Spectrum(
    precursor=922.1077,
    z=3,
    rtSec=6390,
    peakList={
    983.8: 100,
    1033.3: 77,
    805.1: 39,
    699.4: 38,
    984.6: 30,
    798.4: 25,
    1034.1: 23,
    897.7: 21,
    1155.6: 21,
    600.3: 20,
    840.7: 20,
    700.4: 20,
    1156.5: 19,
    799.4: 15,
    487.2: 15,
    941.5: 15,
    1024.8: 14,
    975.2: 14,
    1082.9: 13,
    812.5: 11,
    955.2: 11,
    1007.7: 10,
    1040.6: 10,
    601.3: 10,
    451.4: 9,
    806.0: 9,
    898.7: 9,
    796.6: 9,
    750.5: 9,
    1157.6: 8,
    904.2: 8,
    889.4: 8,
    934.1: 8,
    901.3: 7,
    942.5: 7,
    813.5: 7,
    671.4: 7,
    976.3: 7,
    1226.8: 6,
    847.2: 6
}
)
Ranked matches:
1. C[Carbamidomethyl]PVMLVVGDNAPAEDGVVEC[Carbamidomethyl]NSK[TMTpro] 90%
Modified residues: carbamidomethylation on C1, carbamidomethylation on C20 and a TMTpro tag on K23
Elemental formula: C109[13C]7H191N29[15N]2O40S3
Precursor error: -6.9 ppm
Backbone bonds with an ion: 11 of 22
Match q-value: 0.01
Protein match: Protein NDRG4 (Ndrg4, Q9Z2L9)
Location: 227-249
Residues the ladder does not order: C1-L5, P12-V17, C20-S22
Ions assigned: 451.4 y1 | 805.1 y12++ | 812.5 y4 | 840.7 y13++ | 897.7 y14++ | 941.5 y5 | 942.5 y5 13C | 955.2 y15++ | 983.8 y16++ | 1033.3 y17++ | 1040.6 y6 | 1082.9 y18++

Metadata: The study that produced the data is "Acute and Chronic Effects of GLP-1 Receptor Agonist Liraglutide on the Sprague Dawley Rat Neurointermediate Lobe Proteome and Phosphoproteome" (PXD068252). Derived from Rattus norvegicus. Digested with trypsin. Fragmentation was carried out by CID, with Orbitrap Fusion Lumos as the instrument. Fragments were measured at unit resolution, so match them within 0.5 m/z.